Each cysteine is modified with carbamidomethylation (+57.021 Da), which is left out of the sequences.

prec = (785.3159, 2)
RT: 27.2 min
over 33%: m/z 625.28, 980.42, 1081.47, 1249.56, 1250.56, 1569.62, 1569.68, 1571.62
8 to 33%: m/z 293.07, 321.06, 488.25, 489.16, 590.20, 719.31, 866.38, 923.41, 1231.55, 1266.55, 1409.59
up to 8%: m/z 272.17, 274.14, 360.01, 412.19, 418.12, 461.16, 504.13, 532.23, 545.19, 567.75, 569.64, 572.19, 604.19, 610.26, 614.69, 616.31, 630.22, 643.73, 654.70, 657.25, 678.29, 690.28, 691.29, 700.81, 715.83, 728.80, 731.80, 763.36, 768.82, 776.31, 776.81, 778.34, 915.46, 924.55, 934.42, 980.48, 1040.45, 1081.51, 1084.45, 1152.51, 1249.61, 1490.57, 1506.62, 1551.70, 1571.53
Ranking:
1) CCPATGGFACSEPR | 99%
Modifications: only the fixed ones
Molecular formula: C62H96N20O22S3
Theoretical neutral mass: 1568.6170 Da
Precursor error: +0.1 ppm
Bond coverage: 10 of 13
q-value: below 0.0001
Precursor neutral mass: 1568.617 Da
Explained peaks: 1250.56 -> y12 iso1, 1249.56 -> y12, 980.42 -> y9, 625.28 -> y12^2, 1569.62 -> precursor, 1081.47 -> y10, 321.06 -> b2, 1231.55 -> y12-18, 719.31 -> y6, 1409.59 -> y13, 923.41 -> y8, 489.16 -> b4, 590.20 -> b5, 293.07 -> a2, 866.38 -> y7, 488.25 -> y4, 776.81 -> precursor-17^2, 272.17 -> y2, 776.31 -> precursor-18^2, 1152.51 -> y11, 418.12 -> b3, 532.23 -> y10-18^2, 572.19 -> b5-18, 567.75 -> y11-18^2, 461.16 -> a4

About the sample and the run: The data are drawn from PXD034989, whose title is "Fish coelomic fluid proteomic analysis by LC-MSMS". Proteolysis was carried out with trypsin. Instrument | timsTOF Pro.